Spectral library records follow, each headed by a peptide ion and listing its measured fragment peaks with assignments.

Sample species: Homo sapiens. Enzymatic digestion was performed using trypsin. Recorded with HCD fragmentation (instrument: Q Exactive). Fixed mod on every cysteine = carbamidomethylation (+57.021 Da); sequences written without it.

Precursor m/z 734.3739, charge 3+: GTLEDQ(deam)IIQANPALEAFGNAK
101.071   11% imm(Q);
120.081   6% imm(F);
129.102   6% y1-H2O;
131.081   7% a2;
141.066   8% b2-H2O;
141.102   13% int. PA-CO;
147.113   7% y1;
159.076   9% b2;
169.097   21% int. PA;
186.087   7% int. AN;
200.103   8% int. QA;
212.103   5% int. NP;
215.139   12% int. TL;
218.150   7% y2;
242.150   17% int. IQ;
243.134   22% int. LE;
245.077   15% int. ED;
254.150   32% b3-H2O;
272.160   6% b3;
282.181   7% int. PAL;
296.135   6%;
297.120   7%;
313.187   5% int. IQA;
314.146   13% int. QAN;
332.192   7% y3;
354.177   5% int. ANPA;
358.160   23% int. LED;
374.119   11% int. EDQ(deam);
383.192   7% b4-H2O;
389.214   28% y4;
401.203   8% b4;
411.224   9% int. PALE;
427.229   7% int. IQAN;
469.192   6%;
471.244   6% int. DQ(deam)II;
482.264   5% int. PALEA;
487.203   13% int. LEDQ(deam);
498.219   8% b5-H2O;
509.271   30% y10(2+);
516.229   6% b5;
536.282   34% y5;
600.288   9%;
607.319   49% y6;
627.261   14% b6-H2O;
645.272   11% b6;
718.349   9% y7-H2O;
722.334   6%;
730.359   6% a7;
736.361   54% y7;
740.345   24% b7-H2O;
758.355   26% b7;
849.445   73% y8;
853.429   9% b8-H2O;
871.436   16% b8;
920.482   25% y9;
999.510   8%;
1000.510   10% y10-NH3;
1017.534   100% y10;
1070.535   9% b10;
1131.578   15% y11;
1184.577   9% b11;
1202.615   15% y12;
1313.649   5% y13-NH3;
1330.671   5% y13
Confidence: very strong, 99%